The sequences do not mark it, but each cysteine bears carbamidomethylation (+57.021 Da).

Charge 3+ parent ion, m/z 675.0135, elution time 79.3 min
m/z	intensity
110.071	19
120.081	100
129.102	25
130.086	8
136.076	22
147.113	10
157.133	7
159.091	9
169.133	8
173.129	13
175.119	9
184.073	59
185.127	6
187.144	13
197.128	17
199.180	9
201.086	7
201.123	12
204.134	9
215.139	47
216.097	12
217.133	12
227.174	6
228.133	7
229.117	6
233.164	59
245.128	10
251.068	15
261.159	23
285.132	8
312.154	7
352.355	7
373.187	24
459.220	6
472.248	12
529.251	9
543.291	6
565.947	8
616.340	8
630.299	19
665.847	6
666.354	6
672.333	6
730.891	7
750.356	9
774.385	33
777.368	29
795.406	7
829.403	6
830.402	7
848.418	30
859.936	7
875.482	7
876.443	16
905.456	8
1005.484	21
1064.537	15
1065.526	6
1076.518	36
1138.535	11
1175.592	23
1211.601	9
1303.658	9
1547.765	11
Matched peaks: 120.08 -> Imm-F | 233.16 -> a2 | 1076.52 -> y10 | 774.39 -> y14^2 | 848.42 -> b7 | 777.37 -> y7 | 129.10 -> y1-H2O | 373.19 -> internal QPF | 261.16 -> b2 | 1175.59 -> y11 | 1005.48 -> y9 | 110.07 -> Imm-H | 630.30 -> y6 | 876.44 -> y8 | 173.13 -> internal LS-CO | 216.10 -> internal SQ | 201.12 -> internal LS | 217.13 -> internal PF-CO | 1547.77 -> y14 | 147.11 -> y1 | 245.13 -> internal PF | 529.25 -> y5 | 1303.66 -> y12 | 204.13 -> y2 | 130.09 -> y1-NH3 | 228.13 -> internal QV | 201.09 -> internal AE | 229.12 -> internal EV | 829.40 -> y15-H2O^2 | 672.33 -> internal PFQVAE | 543.29 -> internal PFQVA | 459.22 -> b4-NH3
Candidates, best first:
  FLSQPFQVAEVFTGHMGK (prob. 90%)
Monoisotopic mass: 2022.0033 Da; Error: +7.6 ppm; Intensity explained: 62%

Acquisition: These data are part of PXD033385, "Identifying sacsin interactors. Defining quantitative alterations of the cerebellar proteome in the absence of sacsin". Species listed for the study: Homo sapiens and Mus musculus. The sample: strain: C57BL/6; material: cerebellum; genotype: wild type; extract: whole tissue lysate (8 M urea); method: Orbitrap Exploris 480. The protease here was trypsin. Acquired with HCD fragmentation.